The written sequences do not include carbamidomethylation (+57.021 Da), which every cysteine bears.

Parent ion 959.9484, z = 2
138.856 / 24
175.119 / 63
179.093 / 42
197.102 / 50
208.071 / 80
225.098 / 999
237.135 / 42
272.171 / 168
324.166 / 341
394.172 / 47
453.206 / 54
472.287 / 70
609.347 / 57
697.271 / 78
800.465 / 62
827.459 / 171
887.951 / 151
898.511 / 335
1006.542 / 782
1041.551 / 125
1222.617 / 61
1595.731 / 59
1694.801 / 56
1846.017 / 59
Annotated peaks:
mz,ion
175.119,y1 +R
272.171,y2 +P
472.287,y4 +SI
609.347,y5 +H
1006.542,y9
1222.617,y11 +TD
1595.731,y14 +EED
1694.801,y15 +V
225.098,b2 +SH
324.166,b3 +V
453.206,b4 +E
197.102,a2
237.135,int. HV
Rank 1: SHVEEDTDPNSVHSIPR
ID confidence: firm
Intensity explained: 70%
Cleavages seen: 9 of 16
Protein match: Fibulin-2 (FBLN2, P98095)
Organism: Homo sapiens
Neutral mass: 1917.882 Da
Residues whose order the peaks leave open: S1-H2, E5-D6, T7-D8, P9-V12, S14-I15

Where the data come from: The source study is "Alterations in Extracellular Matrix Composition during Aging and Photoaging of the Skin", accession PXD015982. Derived from Homo sapiens. Sample conditions: material: skin, hip. Enzyme: trypsin. Measured on LTQ Orbitrap Velos.